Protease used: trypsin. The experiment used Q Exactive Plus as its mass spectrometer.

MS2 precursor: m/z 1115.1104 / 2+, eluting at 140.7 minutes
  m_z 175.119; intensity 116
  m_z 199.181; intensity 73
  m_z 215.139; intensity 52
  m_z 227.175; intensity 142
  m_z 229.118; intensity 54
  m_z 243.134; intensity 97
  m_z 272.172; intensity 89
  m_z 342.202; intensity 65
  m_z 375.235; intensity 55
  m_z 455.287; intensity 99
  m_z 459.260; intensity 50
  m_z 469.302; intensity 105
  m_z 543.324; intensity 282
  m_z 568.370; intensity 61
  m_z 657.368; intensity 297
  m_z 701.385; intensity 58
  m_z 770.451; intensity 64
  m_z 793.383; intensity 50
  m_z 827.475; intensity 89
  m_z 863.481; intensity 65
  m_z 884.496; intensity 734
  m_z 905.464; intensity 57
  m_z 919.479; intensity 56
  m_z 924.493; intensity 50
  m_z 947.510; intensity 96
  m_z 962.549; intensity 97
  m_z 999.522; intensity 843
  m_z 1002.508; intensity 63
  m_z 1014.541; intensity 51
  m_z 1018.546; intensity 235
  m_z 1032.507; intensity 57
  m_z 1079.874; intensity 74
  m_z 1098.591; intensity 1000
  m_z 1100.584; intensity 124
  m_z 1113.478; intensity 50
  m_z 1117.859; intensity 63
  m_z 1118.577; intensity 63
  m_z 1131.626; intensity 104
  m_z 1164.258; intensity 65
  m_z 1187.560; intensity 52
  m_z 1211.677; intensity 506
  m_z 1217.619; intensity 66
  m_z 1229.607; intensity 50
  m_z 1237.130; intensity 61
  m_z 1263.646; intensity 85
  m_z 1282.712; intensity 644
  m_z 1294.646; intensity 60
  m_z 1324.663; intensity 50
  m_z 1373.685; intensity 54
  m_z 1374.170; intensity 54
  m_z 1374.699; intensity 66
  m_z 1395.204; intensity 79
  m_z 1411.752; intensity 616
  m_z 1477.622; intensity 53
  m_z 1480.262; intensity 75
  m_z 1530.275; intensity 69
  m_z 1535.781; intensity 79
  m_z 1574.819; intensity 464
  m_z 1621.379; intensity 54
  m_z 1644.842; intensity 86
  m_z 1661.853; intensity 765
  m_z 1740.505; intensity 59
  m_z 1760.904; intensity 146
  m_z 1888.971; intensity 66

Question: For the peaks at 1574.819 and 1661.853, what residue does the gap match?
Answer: The residue mass of serine (S) is 87.032, which matches the gap of 87.034.

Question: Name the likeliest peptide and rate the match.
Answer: LLLEVSYEAIVDGGINPASLR
P(correct): 99%
Could also be: n/a

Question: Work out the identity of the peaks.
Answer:
175.119	y1
199.181	a2
215.139	internal-LE-28
227.175	b2
229.118	internal-EV
243.134	internal-LE
342.202	internal-LEV
375.235	y3
455.287	internal-LLEV
469.302	b4
543.324	y5
568.370	b5
657.368	y6
770.451	y7
827.475	y8
884.496	y9
947.510	b8
999.522	y10
1018.546	b9
1098.591	y11
1131.626	b10
1211.677	y12
1282.712	y13
1411.752	y14
1574.819	y15
1661.853	y16
1760.904	y17

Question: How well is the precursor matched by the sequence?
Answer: The error is +0.4 ppm, given a calculated m/z of 1115.1099.